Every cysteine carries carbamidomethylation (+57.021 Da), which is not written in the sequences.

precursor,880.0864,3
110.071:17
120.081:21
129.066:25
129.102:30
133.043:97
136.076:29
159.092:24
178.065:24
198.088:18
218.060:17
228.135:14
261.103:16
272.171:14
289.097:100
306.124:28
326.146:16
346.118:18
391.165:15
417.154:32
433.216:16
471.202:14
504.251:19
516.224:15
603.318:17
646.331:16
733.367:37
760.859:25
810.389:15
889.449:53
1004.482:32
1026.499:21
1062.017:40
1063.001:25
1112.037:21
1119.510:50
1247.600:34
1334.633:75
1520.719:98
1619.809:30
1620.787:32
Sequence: AGCQVASTMLVWSKDDGVSWSTPR (confident)
Calculated monoisotopic mass: 2637.2316 Da | Precursor mass error: +2.2 ppm | Matched intensity: 72% | Source protein: Sialidase-1 (NEU1, Q99519) | Position in protein: 162-185 | Species: Homo sapiens | Order not shown by the fragments: A1-G2, S7-L10, G17-V18, W20-T22, P23-R24
Annotated peaks:
| m/z | ion |
|---|---|
| 129.066 | b2 |
| 133.043 | imm. C(cam) |
| 159.092 | imm. W |
| 218.060 | internal GC |
| 228.135 | internal QV |
| 261.103 | a3 |
| 272.171 | y2 |
| 289.097 | b3 |
| 346.118 | internal GCQ |
| 391.165 | internal ASTM |
| 417.154 | b4 |
| 433.216 | internal STML |
| 516.224 | b5 |
| 646.331 | y5 |
| 733.367 | y6 |
| 760.859 | y13++ |
| 810.389 | y14++ |
| 889.449 | y8 |
| 1004.482 | y9 |
| 1026.499 | y18++ |
| 1062.017 | y19++ |
| 1119.510 | y10 |
| 1247.600 | y11 |
| 1334.633 | y12 |
| 1520.719 | y13 |

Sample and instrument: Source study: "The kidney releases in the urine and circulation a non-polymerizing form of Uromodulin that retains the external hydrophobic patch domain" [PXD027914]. The material is from Homo sapiens. Digestion: trypsin. MS/MS fragmentation: HCD.